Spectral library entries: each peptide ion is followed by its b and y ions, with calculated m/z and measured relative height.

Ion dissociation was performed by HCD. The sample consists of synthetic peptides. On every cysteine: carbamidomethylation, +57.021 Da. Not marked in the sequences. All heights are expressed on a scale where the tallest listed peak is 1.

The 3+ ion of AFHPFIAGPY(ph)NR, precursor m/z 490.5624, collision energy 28
175.119/0.13 y(1)
289.162/0.09 y(2)
315.126/1.00 y(4)²⁺
343.637/0.66 y(5)²⁺
356.172/0.26 b(3)
379.155/0.08 y(6)²⁺
532.192/0.27 y(3)
600.293/0.38 b(5)
629.244/0.52 y(4)
686.266/0.45 y(5)
713.377/0.31 b(6)
757.303/0.25 y(6)
784.414/0.09 b(7)

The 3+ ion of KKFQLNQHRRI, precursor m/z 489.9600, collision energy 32
129.102/0.27 b(2)²⁺
257.197/0.03 b(2)
412.236/0.02 y(6)²⁺
468.778/0.04 y(7)²⁺
532.807/0.13 y(8)²⁺
606.341/1.00 y(9)²⁺
670.389/0.70 y(10)²⁺

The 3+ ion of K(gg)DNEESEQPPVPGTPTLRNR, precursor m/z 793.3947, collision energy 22
358.172/0.11 b(2)
378.727/0.06 y(6)²⁺
472.215/0.04 b(3)
506.288/1.00 y(9)²⁺
601.258/0.06 b(4)
604.349/0.06 y(11)²⁺
652.875/0.77 y(12)²⁺
716.905/0.07 y(13)²⁺
730.300/0.07 b(5)
781.426/0.07 y(14)²⁺
824.942/0.23 y(15)²⁺
889.463/0.20 y(16)²⁺
946.375/0.04 b(7)
953.984/0.06 y(17)²⁺
1011.006/0.29 y(18)²⁺
1068.519/0.07 y(19)²⁺
1074.433/0.27 b(8)
1367.607/0.26 b(11)

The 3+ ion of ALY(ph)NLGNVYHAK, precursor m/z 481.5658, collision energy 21
147.113/0.08 y(1)
185.128/0.17 b(2)
218.150/0.07 y(2)
259.640/0.02 y(4)²⁺
309.174/0.13 y(5)²⁺
355.209/0.11 y(3)
366.195/0.14 y(6)²⁺
394.706/0.21 y(7)²⁺
428.158/0.06 b(3)
451.248/0.10 y(8)²⁺
508.270/0.06 y(9)²⁺
518.272/0.93 y(4)
542.201/0.50 b(4)
613.274/0.11 b(10)²⁺
617.341/0.32 y(5)
629.784/1.00 y(10)²⁺
655.285/0.25 b(5)
686.326/0.28 y(11)²⁺
712.307/0.23 b(6)
731.383/0.38 y(6)
788.405/0.17 y(7)
826.349/0.42 b(7)
925.418/0.03 b(8)

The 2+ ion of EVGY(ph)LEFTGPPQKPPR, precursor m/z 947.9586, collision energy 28
175.119/0.16 y(1)
369.224/1.00 y(3)
497.319/0.10 y(4)
529.169/0.06 b(4)
562.814/0.06 y(10)²⁺
627.336/0.06 y(11)²⁺
642.253/0.09 b(5)
683.878/0.20 y(12)²⁺
722.431/0.09 y(6)
805.392/0.07 y(13)²⁺
819.484/0.51 y(7)
833.903/0.43 y(14)²⁺
876.505/0.73 y(8)
883.437/0.09 y(15)²⁺
977.553/0.54 y(9)
1019.412/0.06 b(8)
1124.621/0.48 y(10)
1253.664/0.39 y(11)
1366.748/0.20 y(12)
1526.693/0.07 b(13)

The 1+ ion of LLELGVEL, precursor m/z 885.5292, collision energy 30
227.175/0.75 b(2)
261.145/0.16 y(2)
356.218/1.00 b(3)
469.302/0.14 b(4)
526.324/0.29 b(5)
530.318/0.13 y(5)
625.392/0.20 b(6)
754.435/0.08 b(7)

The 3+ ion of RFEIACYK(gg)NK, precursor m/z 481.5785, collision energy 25
147.113/0.11 y(1)
261.156/0.59 y(2)
304.177/0.04 b(2)
309.174/0.10 b(5)²⁺
333.682/0.10 y(4)²⁺
413.697/0.29 y(5)²⁺
433.219/0.59 b(3)
449.216/0.07 y(6)²⁺
503.294/0.53 y(3)
546.303/0.91 b(4)
591.790/0.06 b(8)²⁺
617.341/1.00 b(5)
666.357/0.74 y(4)
777.371/0.37 b(6)
826.388/0.58 y(5)
897.425/0.18 y(6)
940.435/0.09 b(7)

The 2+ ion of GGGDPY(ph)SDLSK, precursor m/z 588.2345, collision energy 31
115.050/0.05 b(2)
147.113/0.03 y(1)
172.072/0.09 b(3)
234.145/0.05 y(2)
287.099/0.12 b(4)
347.229/0.04 y(3)
445.189/1.00 y(7)²⁺
462.256/0.01 y(4)
502.702/0.08 y(8)²⁺
549.288/0.04 y(5)
792.318/0.05 y(6)
889.370/0.41 y(7)
1004.397/0.01 y(8)
1061.419/0.01 y(9)

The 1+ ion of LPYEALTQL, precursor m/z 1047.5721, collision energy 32
211.144/0.19 b(2)
260.160/0.06 y(2)
361.208/0.06 y(3)
374.207/0.17 b(3)
503.250/0.49 b(4)
574.287/1.00 b(5)
674.372/0.03 y(6)
687.371/0.22 b(6)
788.419/0.06 b(7)

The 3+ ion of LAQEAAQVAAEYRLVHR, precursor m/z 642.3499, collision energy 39
175.119/1.00 y(1)
185.128/0.27 b(2)
312.178/0.10 y(2)
313.187/0.11 b(3)
411.246/0.05 y(3)
422.251/0.26 y(6)²⁺
522.291/0.07 y(8)²⁺
524.330/0.09 y(4)
557.809/0.32 y(9)²⁺
607.344/0.26 y(10)²⁺
671.373/0.22 y(11)²⁺
706.891/0.46 y(12)²⁺
742.410/0.60 y(13)²⁺
806.931/0.42 y(14)²⁺
807.436/0.41 b(15)²⁺
843.495/0.04 y(6)
870.961/0.17 y(15)²⁺
906.479/0.15 y(16)²⁺
1043.574/0.03 y(8)
1114.612/0.05 y(9)
1213.680/0.03 y(10)